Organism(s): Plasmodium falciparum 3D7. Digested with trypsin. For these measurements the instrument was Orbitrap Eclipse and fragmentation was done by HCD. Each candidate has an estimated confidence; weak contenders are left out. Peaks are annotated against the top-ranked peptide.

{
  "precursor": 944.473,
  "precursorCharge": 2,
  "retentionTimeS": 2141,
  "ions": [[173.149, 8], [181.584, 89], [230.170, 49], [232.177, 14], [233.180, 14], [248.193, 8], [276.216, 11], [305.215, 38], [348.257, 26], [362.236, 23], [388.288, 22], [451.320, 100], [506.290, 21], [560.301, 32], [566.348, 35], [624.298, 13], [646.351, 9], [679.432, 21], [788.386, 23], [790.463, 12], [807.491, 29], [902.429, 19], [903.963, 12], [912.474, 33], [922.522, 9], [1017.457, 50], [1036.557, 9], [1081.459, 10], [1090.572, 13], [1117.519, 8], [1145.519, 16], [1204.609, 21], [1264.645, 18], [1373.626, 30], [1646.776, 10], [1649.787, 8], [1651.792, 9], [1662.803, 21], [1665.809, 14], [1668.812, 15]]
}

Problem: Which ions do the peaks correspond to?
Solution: 451.320 (y1) | 566.348 (y2) | 679.432 (y3) | 807.491 (y4) | 922.522 (y5) | 1036.557 (y6) | 1264.645 (y8) | 362.236 (b1) | 624.298 (b3) | 1081.459 (b7) | 790.463 (y4-17) | 560.301 (b3-64) | 788.386 (b5-64) | 902.429 (b6-64) | 1017.457 (b7-64) | 1145.519 (b8-64) | 1373.626 (b10-64) | 912.474 (p-64^2+) | 305.215 (tag ion)

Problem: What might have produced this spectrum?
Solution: [TMTpro]-GM[Oxidation]DNNNDQLDK[TMTpro], confident

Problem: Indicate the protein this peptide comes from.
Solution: Mannose-6-phosphate isomerase, putative (PF3D7_0801800, Q8IAL6), residues 634 to 644.